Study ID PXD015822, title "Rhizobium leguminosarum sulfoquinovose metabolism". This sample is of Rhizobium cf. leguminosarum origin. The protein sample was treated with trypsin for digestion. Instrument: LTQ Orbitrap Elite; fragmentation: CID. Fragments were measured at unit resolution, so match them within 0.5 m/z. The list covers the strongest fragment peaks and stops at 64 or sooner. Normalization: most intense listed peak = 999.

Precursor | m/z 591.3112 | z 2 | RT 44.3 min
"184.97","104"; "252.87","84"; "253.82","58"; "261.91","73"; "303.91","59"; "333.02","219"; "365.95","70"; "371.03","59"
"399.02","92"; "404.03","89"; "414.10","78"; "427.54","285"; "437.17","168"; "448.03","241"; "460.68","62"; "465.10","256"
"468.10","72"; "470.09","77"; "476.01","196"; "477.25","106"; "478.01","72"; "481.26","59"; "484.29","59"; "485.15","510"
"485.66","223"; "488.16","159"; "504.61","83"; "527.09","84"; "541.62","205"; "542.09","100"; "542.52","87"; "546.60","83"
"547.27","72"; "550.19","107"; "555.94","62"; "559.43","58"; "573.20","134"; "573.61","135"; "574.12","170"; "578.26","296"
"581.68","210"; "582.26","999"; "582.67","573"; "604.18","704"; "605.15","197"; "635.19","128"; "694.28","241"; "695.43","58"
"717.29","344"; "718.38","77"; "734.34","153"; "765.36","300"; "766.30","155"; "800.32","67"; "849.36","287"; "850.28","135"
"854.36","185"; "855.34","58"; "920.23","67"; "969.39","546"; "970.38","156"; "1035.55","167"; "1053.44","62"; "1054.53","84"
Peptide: VIDHLGVDADK
Confidence: firm
Modified residues: none
Error: -0.8 ppm
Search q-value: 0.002
Neutral mass: 1180.608 Da
Peptide ends: one end was not made by the enzyme
Annotated peaks: 261.91 (y2); 333.02 (y3); 427.54 (y8++); 437.17 (a4); 448.03 (y4); 460.68 (b9++); 465.10 (b4); 485.15 (y9++); 541.62 (y10++); 547.27 (y5); 578.26 (b5); 582.26 (prec-H2O++); 604.18 (y6); 605.15 (y6 13C); 635.19 (b6); 717.29 (y7); 718.38 (y7 13C); 734.34 (b7); 849.36 (b8); 850.28 (b8 13C); 854.36 (y8); 855.34 (y8 13C); 969.39 (y9); 970.38 (y9 13C); 1035.55 (b10)